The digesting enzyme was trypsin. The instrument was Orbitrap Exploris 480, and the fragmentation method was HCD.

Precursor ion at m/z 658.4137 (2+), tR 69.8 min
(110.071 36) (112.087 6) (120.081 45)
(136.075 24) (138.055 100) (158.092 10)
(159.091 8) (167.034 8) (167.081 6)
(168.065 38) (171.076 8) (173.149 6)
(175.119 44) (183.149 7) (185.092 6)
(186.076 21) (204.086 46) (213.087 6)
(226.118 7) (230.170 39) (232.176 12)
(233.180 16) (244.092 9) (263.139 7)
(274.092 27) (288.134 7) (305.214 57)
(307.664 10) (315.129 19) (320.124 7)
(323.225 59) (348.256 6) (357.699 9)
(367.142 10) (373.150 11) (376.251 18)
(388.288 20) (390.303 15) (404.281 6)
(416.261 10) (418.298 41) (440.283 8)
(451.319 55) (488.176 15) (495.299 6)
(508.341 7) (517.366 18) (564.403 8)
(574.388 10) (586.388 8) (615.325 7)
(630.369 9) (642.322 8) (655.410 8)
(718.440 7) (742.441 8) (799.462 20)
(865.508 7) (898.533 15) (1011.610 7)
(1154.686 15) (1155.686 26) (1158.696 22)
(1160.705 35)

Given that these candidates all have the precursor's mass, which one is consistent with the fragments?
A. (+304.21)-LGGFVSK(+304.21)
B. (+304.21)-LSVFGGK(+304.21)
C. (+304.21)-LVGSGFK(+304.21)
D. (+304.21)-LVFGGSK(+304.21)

Option C: (+304.21)-LVGSGFK(+304.21). Totals of matched b and y ions: 4 for A, 5 for B, 10 for C and 6 for D.

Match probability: 99%
Peak assignments:
305.21	intact tag
451.32	y1
120.08	imm(F)
418.30	b1
799.46	y5
517.37	b2
898.53	y6
390.30	a1
574.39	b3
742.44	y4
655.41	y3
718.44	b5
865.51	b6